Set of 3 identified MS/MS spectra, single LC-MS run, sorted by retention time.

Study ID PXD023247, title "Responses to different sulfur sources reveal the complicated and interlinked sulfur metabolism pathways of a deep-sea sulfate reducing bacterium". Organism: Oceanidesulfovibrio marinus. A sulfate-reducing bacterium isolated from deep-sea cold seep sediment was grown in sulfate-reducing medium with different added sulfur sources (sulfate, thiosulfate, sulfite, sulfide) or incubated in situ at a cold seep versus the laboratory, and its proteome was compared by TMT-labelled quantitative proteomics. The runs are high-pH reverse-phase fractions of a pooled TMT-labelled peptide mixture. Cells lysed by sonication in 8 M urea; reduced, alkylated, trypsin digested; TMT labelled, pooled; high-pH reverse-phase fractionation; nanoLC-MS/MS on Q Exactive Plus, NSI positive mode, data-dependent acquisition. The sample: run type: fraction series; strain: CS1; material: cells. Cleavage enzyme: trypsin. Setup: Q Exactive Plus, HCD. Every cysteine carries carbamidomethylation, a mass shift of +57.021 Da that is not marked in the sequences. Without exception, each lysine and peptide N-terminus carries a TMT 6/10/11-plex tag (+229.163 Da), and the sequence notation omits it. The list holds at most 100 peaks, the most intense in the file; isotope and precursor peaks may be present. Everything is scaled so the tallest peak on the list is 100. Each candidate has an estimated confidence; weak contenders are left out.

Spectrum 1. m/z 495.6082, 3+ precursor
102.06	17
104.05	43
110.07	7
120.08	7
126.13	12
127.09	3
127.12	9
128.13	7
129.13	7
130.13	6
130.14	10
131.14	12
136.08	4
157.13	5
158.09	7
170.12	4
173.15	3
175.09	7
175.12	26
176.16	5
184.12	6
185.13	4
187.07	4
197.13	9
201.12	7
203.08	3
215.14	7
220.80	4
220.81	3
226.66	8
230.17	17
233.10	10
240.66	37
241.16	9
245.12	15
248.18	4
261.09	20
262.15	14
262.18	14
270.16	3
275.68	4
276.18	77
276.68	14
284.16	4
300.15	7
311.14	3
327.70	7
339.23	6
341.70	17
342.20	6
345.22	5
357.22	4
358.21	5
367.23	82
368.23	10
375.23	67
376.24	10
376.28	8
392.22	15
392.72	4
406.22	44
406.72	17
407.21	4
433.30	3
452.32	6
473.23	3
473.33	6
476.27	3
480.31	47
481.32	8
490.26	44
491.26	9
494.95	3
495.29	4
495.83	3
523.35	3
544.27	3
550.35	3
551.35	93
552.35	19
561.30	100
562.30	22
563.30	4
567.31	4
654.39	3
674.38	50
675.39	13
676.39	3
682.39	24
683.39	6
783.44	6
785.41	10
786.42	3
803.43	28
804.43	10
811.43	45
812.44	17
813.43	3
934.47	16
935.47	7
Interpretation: HLAMEIADISR (high, 99%)
Matched peaks:
mz,ion
561.30,y5+
551.35,b3+
367.23,b1+
276.18,b3++
375.23,y3+
674.38,y6+
480.31,b2+
811.43,b5+
490.26,y4+
406.22,b5++
104.05,imm. M
240.66,b2++
803.43,y7+
175.12,y1+
682.39,b4+
562.30,y5+ 13C
261.09,internal-ME
552.35,b3+ 13C
341.70,b4++
812.44,b5+ 13C
230.17,tag ion
102.06,imm. E
406.72,b5++ 13C
934.47,y8+
245.12,y2-NH3+
276.68,b3++ 13C
262.15,y2+
675.39,y6+ 13C
126.13,tag reporter
131.14,tag reporter
785.41,y7-H2O+
233.10,internal-ME-CO
804.43,y7+ 13C
376.24,y3+ 13C
368.23,b1+ 13C
130.14,tag reporter
241.16,b2++ 13C
127.12,tag reporter
491.26,y4+ 13C
481.32,b2+ 13C
110.07,imm. H
935.47,y8+ 13C
300.15,internal-IAD
158.09,y1-NH3+
129.13,tag reporter
201.12,internal-IS
128.13,tag reporter
175.09,internal-AM-CO
683.39,b4+ 13C
339.23,a1+
783.44,a5+
342.20,b4++ 13C
184.12,b1++
130.13,tag reporter
452.32,a2+
157.13,internal-LA-CO
358.21,y3-NH3+
185.13,internal-LA
187.07,internal-AD
563.30,y5+ 13C2
357.22,y3-H2O+
654.39,a4+
786.42,y7-H2O+ 13C
473.23,y4-NH3+
203.08,internal-AM
676.39,y6+ 13C2
544.27,y5-NH3+
523.35,a3+
813.43,b5+ 13C2

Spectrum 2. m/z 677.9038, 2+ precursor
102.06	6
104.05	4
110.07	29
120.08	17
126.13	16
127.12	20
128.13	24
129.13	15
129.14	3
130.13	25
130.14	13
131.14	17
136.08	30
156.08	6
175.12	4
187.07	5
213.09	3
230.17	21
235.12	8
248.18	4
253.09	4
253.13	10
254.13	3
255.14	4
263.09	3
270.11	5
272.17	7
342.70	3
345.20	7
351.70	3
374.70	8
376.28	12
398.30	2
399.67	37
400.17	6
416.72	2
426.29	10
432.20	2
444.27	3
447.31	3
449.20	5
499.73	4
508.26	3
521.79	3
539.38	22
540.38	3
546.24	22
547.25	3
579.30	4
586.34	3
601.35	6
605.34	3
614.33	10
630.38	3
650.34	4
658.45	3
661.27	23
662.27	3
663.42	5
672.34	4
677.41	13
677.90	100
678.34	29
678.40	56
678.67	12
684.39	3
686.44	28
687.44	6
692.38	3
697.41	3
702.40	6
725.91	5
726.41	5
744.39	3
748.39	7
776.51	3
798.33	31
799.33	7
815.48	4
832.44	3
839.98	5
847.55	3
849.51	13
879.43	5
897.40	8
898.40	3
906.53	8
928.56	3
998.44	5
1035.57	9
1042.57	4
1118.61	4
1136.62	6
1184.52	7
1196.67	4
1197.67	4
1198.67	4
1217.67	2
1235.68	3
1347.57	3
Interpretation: DYALSSLK (fairly high, 90%)
Matched peaks:
mz,ion
677.90,precursor++
678.40,precursor++ 13C
136.08,imm. Y
130.13,tag reporter
128.13,tag reporter
230.17,tag ion
127.12,tag reporter
131.14,tag reporter
126.13,tag reporter
129.13,tag reporter
130.14,tag reporter
376.28,y1+
345.20,b1+
663.42,y4+
579.30,b3+
692.38,b4+
847.55,y6+
776.51,y5+
508.26,b2+
129.14,tag reporter

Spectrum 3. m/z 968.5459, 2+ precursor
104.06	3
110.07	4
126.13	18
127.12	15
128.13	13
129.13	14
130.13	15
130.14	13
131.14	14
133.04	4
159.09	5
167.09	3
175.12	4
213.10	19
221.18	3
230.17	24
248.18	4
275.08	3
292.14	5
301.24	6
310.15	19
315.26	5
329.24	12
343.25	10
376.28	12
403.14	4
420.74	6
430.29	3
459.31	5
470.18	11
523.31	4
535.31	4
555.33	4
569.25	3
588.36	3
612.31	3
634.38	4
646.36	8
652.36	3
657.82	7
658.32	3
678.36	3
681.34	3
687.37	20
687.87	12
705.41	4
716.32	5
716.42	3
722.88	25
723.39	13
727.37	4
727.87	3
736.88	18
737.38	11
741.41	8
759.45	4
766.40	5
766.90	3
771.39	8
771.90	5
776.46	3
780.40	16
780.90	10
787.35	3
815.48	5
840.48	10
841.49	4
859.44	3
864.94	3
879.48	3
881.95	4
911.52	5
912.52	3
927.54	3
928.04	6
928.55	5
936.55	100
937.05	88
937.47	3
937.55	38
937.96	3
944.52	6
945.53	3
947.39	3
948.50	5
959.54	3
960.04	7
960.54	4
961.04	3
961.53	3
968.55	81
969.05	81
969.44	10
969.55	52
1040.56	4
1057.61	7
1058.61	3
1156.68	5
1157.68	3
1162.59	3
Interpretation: LSSELNAIVQEM[Oxidation]K (high, 99%)
Matched peaks:
mz,ion
936.55,precursor-CH4SO++
937.05,precursor-CH4SO++ 13C
968.55,precursor++
969.05,precursor++ 13C
969.55,precursor++ 13C2
937.55,precursor-CH4SO++ 13C2
230.17,tag ion
126.13,tag reporter
127.12,tag reporter
130.13,tag reporter
129.13,tag reporter
131.14,tag reporter
130.14,tag reporter
128.13,tag reporter
376.28,y1+
343.25,b1+
646.36,b4+
960.04,precursor-NH3++
1057.61,b8+
944.52,b7+
459.31,y2-CH4SO+
815.48,y5-CH4SO+
1156.68,b9+
315.26,a1+
759.45,b5+
523.31,y2+
960.54,precursor-NH3++ 13C
879.48,y5+
430.29,b2+
961.04,precursor-NH3++ 13C2
716.42,y4-CH4SO+
652.36,y3+
961.53,precursor-NH3++ 13C3
588.36,y3-CH4SO+
1157.68,b9+ 13C
945.53,b7+ 13C
959.54,precursor-H2O++
1058.61,b8+ 13C